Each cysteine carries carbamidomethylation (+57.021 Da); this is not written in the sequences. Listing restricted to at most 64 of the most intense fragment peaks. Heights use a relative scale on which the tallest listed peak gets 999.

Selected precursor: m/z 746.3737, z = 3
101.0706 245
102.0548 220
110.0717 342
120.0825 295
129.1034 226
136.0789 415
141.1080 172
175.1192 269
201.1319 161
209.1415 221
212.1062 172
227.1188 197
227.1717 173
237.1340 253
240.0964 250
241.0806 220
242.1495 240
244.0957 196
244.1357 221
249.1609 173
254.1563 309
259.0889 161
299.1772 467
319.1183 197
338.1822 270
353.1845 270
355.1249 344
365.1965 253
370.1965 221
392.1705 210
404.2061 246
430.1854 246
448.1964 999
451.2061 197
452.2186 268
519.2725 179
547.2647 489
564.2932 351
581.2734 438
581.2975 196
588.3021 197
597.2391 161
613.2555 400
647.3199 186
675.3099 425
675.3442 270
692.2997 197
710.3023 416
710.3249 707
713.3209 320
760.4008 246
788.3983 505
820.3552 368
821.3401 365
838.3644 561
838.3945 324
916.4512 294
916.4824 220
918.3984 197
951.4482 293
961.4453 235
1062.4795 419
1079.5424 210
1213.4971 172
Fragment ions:
  175.1192 y1
  338.1822 y2
  452.2186 y3
  581.2734 y4
  710.3023 y5
  838.3644 y6
  951.4482 y7
  448.1964 b3
  547.2647 b4
  788.3983 b6
  916.4824 b7
  692.2997 y5-H2O
  820.3552 y6-H2O
  821.3401 y6-NH3
  1062.4795 y8-NH3
  430.1854 b3-H2O
  519.2725 a4
  101.0706 immonium Q
  102.0548 immonium E
  110.0717 immonium H
  120.0825 immonium F
Candidate peptides:
1. YFHVQLQLEQLQEENYR: very high, 99%
Modified residues: none | Precursor mass error: +3.6 ppm | Matched intensity: 41% | Bond coverage: 11 of 16 | Species: Mus musculus | Order not fixed by the main ion series: Y1-H3, Q5-L6, L8-Q10

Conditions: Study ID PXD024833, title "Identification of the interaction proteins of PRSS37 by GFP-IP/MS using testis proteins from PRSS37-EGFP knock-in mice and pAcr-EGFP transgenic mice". The sample originates from Mus musculus. The sample: material: testis; genotype: PRSS37-EGFP knock-in heterozygous; extract: anti-GFP immunoprecipitation. Enzyme: trypsin. Recorded on TripleTOF 5600.